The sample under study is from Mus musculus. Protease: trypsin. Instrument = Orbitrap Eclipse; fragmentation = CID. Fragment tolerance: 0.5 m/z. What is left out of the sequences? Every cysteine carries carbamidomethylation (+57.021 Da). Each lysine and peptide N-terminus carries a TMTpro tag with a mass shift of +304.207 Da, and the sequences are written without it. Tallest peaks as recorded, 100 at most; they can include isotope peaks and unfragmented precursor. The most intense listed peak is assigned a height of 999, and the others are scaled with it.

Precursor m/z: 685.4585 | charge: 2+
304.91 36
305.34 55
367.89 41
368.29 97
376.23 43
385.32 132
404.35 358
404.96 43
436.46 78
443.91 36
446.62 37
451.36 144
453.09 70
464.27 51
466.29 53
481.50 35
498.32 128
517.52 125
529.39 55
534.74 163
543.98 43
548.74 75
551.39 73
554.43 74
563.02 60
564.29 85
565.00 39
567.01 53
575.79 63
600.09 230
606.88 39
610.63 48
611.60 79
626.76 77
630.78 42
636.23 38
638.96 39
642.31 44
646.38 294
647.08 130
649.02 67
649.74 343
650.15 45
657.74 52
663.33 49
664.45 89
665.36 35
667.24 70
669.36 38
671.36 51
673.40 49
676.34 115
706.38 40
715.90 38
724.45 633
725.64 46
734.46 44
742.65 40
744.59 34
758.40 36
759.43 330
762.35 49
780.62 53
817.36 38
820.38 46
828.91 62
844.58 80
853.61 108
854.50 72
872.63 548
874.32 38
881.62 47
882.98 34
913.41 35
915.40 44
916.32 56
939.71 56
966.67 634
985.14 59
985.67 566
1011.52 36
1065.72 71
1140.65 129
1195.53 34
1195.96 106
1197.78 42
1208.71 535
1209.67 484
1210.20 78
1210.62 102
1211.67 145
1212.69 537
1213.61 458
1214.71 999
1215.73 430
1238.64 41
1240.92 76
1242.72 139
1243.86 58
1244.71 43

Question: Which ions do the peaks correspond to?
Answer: y(3) +PIR at 385.32; y(4) +L at 498.32; y(6) +LL at 724.45; y(7) +E at 853.61; y(8) +L at 966.67; b(1) +V at 404.35; b(2) +L at 517.52; b(3) +E at 646.38; b(4) +L at 759.43; b(5) +L at 872.63; b(6) +L at 985.67; b(8) +PI at 1195.96; y(3)-NH3 at 368.29; a(1) at 376.23; a(5) at 844.58; precursor-H2O²⁺ at 676.34; y(6) M+1 at 725.64

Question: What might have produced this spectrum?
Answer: VLELLLPIR, firm, 99%

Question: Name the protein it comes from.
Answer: Tetratricopeptide repeat protein 38 (Ttc38, A3KMP2), residues 390 to 398.

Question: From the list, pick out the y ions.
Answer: y3, y4, y6, y7 and y8.

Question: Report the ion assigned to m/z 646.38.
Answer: The ion observed at m/z 646.38 is b(3). It represents the first 3 residues (VLE), charge 1+.